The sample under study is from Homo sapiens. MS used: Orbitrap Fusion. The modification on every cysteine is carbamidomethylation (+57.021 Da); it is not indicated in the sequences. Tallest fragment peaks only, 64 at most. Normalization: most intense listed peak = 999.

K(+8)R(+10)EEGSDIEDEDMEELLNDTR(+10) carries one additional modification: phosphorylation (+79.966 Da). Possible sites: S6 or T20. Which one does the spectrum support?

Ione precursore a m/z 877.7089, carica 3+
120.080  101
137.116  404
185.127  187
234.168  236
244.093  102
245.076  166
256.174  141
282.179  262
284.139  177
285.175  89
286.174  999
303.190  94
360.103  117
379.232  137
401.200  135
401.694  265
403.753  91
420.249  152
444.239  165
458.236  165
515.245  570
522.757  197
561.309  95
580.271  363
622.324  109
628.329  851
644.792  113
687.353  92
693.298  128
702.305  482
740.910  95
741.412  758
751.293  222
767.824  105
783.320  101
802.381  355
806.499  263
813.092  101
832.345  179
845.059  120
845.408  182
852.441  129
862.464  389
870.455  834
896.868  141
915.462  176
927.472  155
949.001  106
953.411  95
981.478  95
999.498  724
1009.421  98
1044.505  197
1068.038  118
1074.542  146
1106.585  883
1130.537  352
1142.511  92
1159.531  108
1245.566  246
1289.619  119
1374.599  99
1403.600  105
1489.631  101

The site that agrees with y2 at 286.174, y5 at 628.329 and y7 at 870.455 is S6 and not T20. The modification sits at S6, so the peptide is K(+8)R(+10)EEGS(ph)DIEDEDMEELLNDTR(+10).

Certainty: 99%
Ion assignments: 185.127 is y1; 245.076 is int. ED; 286.174 is y2; 360.103 is int. DED; 401.200 is y3; 401.694 is b7-H3PO4^2; 458.236 is b8-H3PO4^2; 515.245 is y4; 522.757 is b9-H3PO4^2; 561.309 is b4; 580.271 is b10-H3PO4^2; 628.329 is y5; 644.792 is b11-H3PO4^2; 687.353 is b6-H3PO4; 702.305 is b12-H3PO4^2; 741.412 is y6; 751.293 is b12^2; 767.824 is b13-H3PO4^2; 802.381 is b7-H3PO4; 832.345 is b14-H3PO4^2; 852.441 is y7-H2O; 870.455 is y7; 896.868 is b15-H3PO4^2; 915.462 is b8-H3PO4; 953.411 is b16-H3PO4^2; 981.478 is y8-H2O; 999.498 is y8; 1044.505 is b9-H3PO4; 1130.537 is y9; 1159.531 is b10-H3PO4; 1245.566 is y10; 1374.599 is y11; 1403.600 is b12-H3PO4; 1489.631 is y12